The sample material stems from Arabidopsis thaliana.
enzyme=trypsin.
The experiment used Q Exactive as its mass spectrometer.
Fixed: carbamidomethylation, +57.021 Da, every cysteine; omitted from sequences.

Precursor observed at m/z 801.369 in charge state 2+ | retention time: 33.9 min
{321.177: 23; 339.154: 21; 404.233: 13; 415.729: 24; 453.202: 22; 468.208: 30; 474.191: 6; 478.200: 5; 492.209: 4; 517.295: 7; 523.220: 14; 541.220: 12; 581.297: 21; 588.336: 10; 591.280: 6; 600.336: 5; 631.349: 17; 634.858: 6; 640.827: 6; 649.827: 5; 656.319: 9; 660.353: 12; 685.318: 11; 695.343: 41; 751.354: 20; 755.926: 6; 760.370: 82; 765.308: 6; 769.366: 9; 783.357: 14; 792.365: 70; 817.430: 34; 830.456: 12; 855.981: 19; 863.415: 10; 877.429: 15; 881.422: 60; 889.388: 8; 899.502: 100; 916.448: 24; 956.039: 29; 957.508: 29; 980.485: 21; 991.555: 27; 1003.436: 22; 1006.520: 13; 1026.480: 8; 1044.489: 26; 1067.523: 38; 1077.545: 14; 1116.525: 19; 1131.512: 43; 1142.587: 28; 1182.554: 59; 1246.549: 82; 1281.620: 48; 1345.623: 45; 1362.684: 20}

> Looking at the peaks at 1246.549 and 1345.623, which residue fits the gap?
Observed difference: 99.074. Matching residue: valine (V). Residue mass: 99.068.

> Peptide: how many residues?
Length: 13 residues.

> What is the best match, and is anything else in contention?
{"QQVDSYWNLM[+15.9949]SSK": 0.99}

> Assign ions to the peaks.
{"1246.549": "y(10)", "792.365": "precursor-H2O++", "881.422": "y(7)", "1182.554": "y(10)-CH4SO", "1281.620": "y(11)-CH4SO", "1345.623": "y(11)", "1131.512": "y(9)", "695.343": "y(6)", "1067.523": "y(9)-CH4SO", "468.208": "y(4)", "1044.489": "y(8)", "321.177": "y(3)", "1003.436": "b(8)-H2O", "453.202": "b(4)-H2O", "581.297": "y(5)", "980.485": "y(8)-CH4SO", "1116.525": "b(9)-H2O", "541.220": "b(5)-NH3", "863.415": "y(7)-H2O", "769.366": "precursor-CH4SO++", "1026.480": "y(8)-H2O", "889.388": "b(7)-H2O"}

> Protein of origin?
Probable methyltransferase PMT8 (At1g04430, Q940J9), residues 442 to 454.

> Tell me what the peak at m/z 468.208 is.
For m/z 468.208, the assignment is y(4): the last 4 residues (MSSK), charge 1+.